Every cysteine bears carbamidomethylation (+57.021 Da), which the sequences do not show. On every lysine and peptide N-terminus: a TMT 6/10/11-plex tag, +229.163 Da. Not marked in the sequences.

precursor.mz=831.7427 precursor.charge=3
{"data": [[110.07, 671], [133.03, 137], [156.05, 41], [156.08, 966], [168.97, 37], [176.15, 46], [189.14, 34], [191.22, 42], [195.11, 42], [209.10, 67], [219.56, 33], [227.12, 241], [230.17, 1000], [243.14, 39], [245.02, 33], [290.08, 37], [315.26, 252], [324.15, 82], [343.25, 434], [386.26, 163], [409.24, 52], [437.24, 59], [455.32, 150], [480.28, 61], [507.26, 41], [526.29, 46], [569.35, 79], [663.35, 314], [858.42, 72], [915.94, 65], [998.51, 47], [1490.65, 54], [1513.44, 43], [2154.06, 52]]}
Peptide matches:
1) LPECEADDGCPKPPEIAH (strong)
Modifications: only the fixed ones
Bonds covered: 6 of 17
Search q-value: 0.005
Protein's organism: Homo sapiens
Peptide ends: one end was not made by the enzyme
Residues whose order the peaks leave open: P2-E3, C4-E5, A6-K12, P13-I16
Assignments:
H immonium	110.07
y(1)+	156.08
internal PP	195.11
y(2)-H2O+	209.10
y(2)+	227.12
cleaved tag	230.17
internal EC	290.08
a(1)+	315.26
internal PPE	324.15
b(1)+	343.25
internal PPEI	437.24
internal PK	455.32
b(3)+	569.35
y(6)+	663.35
b(5)+	858.42
b(12)++	915.94

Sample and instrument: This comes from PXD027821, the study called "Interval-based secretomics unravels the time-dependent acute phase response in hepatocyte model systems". Species: Homo sapiens. Recorded for this sample: material: secretome (cell culture supernatant). The protein sample was treated with trypsin for digestion. Acquired on Q Exactive.